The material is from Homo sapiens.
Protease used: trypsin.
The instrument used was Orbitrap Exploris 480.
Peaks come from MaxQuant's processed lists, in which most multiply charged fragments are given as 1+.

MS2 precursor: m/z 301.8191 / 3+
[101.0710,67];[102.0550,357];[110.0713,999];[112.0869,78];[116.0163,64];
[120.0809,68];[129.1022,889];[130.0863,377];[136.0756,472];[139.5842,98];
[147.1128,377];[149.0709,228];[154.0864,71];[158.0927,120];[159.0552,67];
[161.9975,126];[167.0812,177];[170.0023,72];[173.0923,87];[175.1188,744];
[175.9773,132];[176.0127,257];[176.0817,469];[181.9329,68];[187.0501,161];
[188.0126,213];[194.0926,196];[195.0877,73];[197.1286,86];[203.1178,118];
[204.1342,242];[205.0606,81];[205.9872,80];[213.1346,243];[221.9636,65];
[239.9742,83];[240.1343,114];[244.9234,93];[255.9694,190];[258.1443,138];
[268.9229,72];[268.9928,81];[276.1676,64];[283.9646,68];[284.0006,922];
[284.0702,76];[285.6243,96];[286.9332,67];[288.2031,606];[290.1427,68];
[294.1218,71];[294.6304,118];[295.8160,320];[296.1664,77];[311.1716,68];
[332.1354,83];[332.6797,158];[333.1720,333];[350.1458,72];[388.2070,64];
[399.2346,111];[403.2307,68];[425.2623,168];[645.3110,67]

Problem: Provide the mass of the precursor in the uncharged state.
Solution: 902.435 Da [(m/z − 1.00728) × 3].

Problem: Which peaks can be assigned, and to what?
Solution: 175.1188 y1 +R, 288.2031 y2 +L, 425.2623 y3 +H, 213.1346 y3^2, 350.1458 b3 +[-17.0265]-QHT, 158.0927 y1-NH3, 332.1354 b3-H2O, 295.8160 p-H2O^3, 101.0710 imm Q, 102.0550 imm E, 110.0713 imm H, 112.0869 imm R-NH3

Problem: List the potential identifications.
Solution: [-17.0265]-QHTEHLR (prob. 85%)

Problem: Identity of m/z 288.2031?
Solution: The m/z 288.2031 peak is y2, meaning the last 2 residues (LR), charge 1+.

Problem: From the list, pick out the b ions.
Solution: b3.